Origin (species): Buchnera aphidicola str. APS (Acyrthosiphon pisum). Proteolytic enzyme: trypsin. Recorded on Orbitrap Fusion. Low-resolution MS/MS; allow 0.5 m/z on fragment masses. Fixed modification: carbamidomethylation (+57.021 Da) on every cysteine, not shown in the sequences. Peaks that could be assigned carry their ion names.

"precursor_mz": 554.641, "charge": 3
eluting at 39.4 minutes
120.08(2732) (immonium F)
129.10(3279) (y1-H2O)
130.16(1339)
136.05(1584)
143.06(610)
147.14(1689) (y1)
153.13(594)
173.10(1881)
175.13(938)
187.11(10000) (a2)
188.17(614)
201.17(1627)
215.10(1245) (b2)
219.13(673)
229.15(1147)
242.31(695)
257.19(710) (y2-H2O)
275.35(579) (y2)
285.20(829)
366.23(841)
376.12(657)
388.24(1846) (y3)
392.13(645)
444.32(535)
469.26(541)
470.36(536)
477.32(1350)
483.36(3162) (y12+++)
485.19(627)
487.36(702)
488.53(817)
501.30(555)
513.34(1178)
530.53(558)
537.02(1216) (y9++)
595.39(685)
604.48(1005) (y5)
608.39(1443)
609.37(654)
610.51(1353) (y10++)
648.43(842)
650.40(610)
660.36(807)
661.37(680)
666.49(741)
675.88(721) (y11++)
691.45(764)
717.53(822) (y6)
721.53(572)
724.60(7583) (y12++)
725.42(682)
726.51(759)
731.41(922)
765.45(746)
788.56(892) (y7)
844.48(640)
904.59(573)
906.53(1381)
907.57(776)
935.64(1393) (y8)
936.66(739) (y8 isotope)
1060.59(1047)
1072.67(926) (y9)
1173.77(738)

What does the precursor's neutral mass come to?
M = (m/z − 1.00728) × 3 = 1660.901 Da.

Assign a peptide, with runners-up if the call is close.
TLPMFHFALSELKK 99%

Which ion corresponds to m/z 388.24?
At m/z 388.24 the ion is y3, which denotes the last 3 residues (LKK), charge 1+.